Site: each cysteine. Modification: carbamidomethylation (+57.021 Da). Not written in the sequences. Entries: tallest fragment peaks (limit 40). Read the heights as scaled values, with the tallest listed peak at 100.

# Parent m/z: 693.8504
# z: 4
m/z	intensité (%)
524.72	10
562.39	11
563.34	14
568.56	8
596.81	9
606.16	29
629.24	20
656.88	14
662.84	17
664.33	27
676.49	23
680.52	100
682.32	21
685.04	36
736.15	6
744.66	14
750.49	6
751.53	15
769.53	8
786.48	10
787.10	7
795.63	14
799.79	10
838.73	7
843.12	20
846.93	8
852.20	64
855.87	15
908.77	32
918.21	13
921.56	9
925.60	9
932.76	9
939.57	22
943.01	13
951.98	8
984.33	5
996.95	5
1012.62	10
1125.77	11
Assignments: 568.56 b15 3+; 606.16 b16 3+; 664.33 y6-H2O; 682.32 y6; 750.49 b21 3+; 769.53 y7; 786.48 b14-H2O 2+; 795.63 b14 2+; 843.12 b15-H2O 2+; 852.20 b15 2+; 908.77 b16 2+; 921.56 b8; 943.01 b17-H2O 2+; 951.98 b17 2+
Putative peptide: SKLHLNDLHDSEISLISTSGTFSDR
How sure: 0.90
Next best: -
PTMs: none; Chemical formula: C118H190N34O43; Calculated monoisotopic mass: 2771.3726 Da; Error: -0.0 ppm; Share of listed intensity explained: 39%; Bonds covered: 8 of 24; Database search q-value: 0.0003; Source protein: UPF0355 protein SAV0387 (SAV0387, Q99WJ2); Observed mass: 2771.372 Da; Residues the ladder does not order: S1-L8, H9-S14, G20-T21, F22-R25

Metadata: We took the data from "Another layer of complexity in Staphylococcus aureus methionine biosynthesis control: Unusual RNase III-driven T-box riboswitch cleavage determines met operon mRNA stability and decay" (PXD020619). The material is from Staphylococcus aureus subsp. aureus str. Newman. The sample: strain: Newman; material: cells; medium: chemically defined medium without methionine; treatment: methionine addition after methionine deprivation; dose: 10 mM methionine. For digestion, trypsin was used. Fragment tolerance: 0.5 m/z.